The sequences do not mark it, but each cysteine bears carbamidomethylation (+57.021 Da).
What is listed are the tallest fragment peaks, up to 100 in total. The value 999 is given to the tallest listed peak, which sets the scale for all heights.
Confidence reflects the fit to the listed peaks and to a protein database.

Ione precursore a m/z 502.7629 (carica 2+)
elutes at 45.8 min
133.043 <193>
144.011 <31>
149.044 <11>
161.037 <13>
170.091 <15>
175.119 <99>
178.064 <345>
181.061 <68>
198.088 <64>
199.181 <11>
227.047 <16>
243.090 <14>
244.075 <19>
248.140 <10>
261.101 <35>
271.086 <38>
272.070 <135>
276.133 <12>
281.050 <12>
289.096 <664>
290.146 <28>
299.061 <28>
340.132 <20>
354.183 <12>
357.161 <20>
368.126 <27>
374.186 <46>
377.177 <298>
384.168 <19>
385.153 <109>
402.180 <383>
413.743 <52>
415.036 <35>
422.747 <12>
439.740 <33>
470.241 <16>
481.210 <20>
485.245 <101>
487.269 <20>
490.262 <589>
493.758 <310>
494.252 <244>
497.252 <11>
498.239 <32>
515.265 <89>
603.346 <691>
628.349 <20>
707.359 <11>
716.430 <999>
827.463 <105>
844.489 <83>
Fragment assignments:
175.119,y1 +R
290.146,y2 +D
377.177,y3 +S
490.262,y4 +L
603.346,y5 +L
716.430,y6 +L
844.489,y7 +Q
422.747,y7^2+
289.096,b2 +CQ
402.180,b3 +L
515.265,b4 +L
628.349,b5 +L
827.463,y7-NH3
413.743,y7-H2O^2+
271.086,b2-H2O
272.070,b2-NH3
384.168,b3-H2O
385.153,b3-NH3
497.252,b4-H2O
498.239,b4-NH3
133.043,a1
261.101,a2
374.186,a3
487.269,a4
493.758,p-H2O^2+
494.252,p-NH3^2+
Sequences that fit:
1. CQLLLSDR	0.99
Calculated mass: 1003.5121 Da
Error: -0.8 ppm
Explained intensity: 85%
Bond coverage: 7 of 7
From protein: Pre-mRNA-splicing factor spp42 (spp42, O14187)
Position in protein: 2287-2294
Organism: Schizosaccharomyces pombe
Precursor neutral mass: 1003.511 Da

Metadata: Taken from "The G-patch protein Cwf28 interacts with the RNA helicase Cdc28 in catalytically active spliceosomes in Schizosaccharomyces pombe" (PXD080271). Material from Schizosaccharomyces pombe was analysed. Conditions of this sample: strain: h- cwf28-TAP::KanMX4; genotype: Cwf28 C-terminally TAP-tagged; material: tandem affinity purification eluate from cells; treatment: bait: Cwf28-TAP; medium: YE + 5S, 32 °C; extract: tandem affinity purification, tryptic digest. Digestion was done with trypsin. Fragmentation: HCD; instrument: LTQ Orbitrap Elite.